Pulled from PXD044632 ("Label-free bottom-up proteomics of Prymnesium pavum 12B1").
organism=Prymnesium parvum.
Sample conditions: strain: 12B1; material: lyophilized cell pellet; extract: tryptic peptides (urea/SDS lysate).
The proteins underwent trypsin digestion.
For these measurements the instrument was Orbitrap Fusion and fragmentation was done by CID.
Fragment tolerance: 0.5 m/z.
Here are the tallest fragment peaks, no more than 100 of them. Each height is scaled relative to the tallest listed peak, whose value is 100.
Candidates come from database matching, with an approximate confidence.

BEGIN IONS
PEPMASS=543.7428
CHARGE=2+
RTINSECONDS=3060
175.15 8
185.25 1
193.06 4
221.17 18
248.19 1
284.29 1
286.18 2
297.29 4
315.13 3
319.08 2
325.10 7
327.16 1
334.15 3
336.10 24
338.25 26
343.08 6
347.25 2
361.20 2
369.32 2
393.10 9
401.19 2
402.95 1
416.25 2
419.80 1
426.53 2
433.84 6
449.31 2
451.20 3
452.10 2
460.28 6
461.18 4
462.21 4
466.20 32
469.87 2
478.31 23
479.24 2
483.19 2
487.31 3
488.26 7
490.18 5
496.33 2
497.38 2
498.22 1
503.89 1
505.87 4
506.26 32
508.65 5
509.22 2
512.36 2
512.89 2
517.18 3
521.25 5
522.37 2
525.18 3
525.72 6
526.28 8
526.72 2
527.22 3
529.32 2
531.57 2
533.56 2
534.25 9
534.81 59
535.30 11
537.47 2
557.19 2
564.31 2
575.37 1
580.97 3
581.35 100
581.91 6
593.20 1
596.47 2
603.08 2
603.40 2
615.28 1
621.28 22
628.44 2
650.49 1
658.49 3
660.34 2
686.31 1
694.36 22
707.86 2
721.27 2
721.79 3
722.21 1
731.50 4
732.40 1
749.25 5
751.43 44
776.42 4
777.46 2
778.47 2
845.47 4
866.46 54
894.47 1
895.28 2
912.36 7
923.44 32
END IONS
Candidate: YGDGLDQYR
Confidence in the match: very strong, 99%
Lower-ranked matches: none
Mods: none
Chemical formula: C47H67N13O17
Precursor error: -6.2 ppm
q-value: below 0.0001
Source protein: Inorganic diphosphatase (AB1Y20_015178, A0AB34JZM8)
Protein positions: 545-553
Protein's organism: Prymnesium parvum
Precursor neutral mass: 1085.471 Da
Order not shown by the fragments: none
Peak identities:
m/z 175.15: y1
m/z 193.06: a2
m/z 221.17: b2
m/z 336.10: b3
m/z 338.25: y2
m/z 393.10: b4
m/z 449.31: y3-NH3
m/z 466.20: y3
m/z 478.31: a5
m/z 488.26: b5-H2O
m/z 506.26: b5
m/z 534.81: precursor-H2O 2+
m/z 581.35: y4
m/z 621.28: b6
m/z 694.36: y5
m/z 749.25: b7
m/z 751.43: y6
m/z 866.46: y7
m/z 895.28: b8-NH3
m/z 912.36: b8
m/z 923.44: y8